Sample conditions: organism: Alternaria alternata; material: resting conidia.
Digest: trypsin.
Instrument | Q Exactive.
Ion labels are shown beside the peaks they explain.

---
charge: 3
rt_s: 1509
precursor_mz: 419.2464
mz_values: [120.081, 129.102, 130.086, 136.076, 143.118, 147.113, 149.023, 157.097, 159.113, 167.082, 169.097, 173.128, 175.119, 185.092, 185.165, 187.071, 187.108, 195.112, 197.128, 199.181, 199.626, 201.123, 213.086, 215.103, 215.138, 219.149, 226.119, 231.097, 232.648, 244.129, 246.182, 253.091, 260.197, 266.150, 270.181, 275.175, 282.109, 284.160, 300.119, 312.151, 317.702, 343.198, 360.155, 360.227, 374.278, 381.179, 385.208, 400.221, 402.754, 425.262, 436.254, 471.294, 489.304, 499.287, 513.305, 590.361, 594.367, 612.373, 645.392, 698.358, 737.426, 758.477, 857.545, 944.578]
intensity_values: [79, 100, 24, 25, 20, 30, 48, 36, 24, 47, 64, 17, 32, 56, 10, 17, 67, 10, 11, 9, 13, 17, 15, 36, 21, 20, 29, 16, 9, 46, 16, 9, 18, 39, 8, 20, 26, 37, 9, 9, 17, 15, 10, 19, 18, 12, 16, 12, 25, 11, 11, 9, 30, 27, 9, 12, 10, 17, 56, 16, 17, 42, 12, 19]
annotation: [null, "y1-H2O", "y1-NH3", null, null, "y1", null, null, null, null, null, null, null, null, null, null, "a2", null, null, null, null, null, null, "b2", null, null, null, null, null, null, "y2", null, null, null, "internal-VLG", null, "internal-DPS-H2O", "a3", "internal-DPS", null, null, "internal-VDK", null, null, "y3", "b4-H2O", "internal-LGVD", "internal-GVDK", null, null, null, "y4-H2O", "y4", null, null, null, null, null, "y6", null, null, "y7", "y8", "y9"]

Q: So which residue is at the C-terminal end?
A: K = lysine.

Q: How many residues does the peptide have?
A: 12 residues.

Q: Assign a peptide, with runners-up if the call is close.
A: {"VDPSVLGVDKVK": 0.99}

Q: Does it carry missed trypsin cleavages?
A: Total missed: 1 (after K10).

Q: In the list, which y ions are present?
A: y1, y2, y3, y4, y6, y7, y8 and y9.